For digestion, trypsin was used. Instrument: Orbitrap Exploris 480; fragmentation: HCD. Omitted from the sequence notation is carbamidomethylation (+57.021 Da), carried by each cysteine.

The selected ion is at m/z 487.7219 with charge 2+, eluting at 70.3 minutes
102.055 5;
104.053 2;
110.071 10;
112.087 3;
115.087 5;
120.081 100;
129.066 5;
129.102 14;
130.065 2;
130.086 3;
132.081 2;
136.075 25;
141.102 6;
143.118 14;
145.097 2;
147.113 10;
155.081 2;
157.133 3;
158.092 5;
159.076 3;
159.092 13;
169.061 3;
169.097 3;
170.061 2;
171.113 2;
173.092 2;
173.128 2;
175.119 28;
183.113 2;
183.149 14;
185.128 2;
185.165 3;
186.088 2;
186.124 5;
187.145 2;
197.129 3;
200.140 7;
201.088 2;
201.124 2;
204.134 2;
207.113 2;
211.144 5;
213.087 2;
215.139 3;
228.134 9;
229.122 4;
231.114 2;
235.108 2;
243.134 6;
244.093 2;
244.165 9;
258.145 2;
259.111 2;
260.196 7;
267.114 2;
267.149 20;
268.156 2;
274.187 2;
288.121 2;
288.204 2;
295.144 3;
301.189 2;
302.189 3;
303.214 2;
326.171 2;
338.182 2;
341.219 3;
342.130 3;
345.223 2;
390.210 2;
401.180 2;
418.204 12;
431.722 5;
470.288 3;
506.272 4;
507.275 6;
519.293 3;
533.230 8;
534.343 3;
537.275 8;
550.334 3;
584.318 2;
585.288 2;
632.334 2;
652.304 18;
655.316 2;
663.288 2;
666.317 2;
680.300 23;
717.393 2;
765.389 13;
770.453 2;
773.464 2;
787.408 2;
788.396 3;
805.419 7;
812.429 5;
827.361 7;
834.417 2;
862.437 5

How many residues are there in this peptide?
Peptide length = 7 residues.

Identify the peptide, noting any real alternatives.
#1 FFFDQDR | 98%

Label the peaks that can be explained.
112.087 [imm(R-NH3)], 120.081 [imm(F)], 158.092 [y1-NH3], 175.119 [y1], 267.149 [a2], 295.144 [b2], 401.180 [y3-NH3], 418.204 [y3], 533.230 [y4], 680.300 [y5], 827.361 [y6]